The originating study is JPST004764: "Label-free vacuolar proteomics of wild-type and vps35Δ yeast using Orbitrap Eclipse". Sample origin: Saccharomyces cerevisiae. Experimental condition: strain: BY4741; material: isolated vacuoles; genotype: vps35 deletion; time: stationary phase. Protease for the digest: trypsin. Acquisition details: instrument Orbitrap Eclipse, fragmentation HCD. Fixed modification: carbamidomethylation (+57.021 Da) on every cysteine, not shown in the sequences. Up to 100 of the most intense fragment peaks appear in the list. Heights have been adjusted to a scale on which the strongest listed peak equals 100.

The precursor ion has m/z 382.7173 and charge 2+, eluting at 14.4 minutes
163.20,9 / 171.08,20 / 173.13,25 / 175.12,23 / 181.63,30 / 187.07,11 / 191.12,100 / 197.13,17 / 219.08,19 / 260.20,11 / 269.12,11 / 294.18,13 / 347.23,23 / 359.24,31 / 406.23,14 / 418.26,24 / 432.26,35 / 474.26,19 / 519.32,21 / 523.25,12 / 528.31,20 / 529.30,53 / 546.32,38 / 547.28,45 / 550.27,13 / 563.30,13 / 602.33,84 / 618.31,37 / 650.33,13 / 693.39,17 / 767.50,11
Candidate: AFQASIK, 99%
Mass error: -3.6 ppm | Matched intensity: 40% | Backbone bonds with an ion: 6 of 6 | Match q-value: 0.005 | Protein: Cytosolic neutral trehalase (NTH1, P32356) | Protein positions: 387-393 | Organism: Saccharomyces cerevisiae | Precursor neutral mass: 763.420 Da | Order not fixed by the main ion series: none
Annotated peaks:
191.12	a2
260.20	y2
347.23	y3
418.26	y4
528.31	y5-H2O
529.30	y5-NH3
546.32	y5
618.31	b6
693.39	y6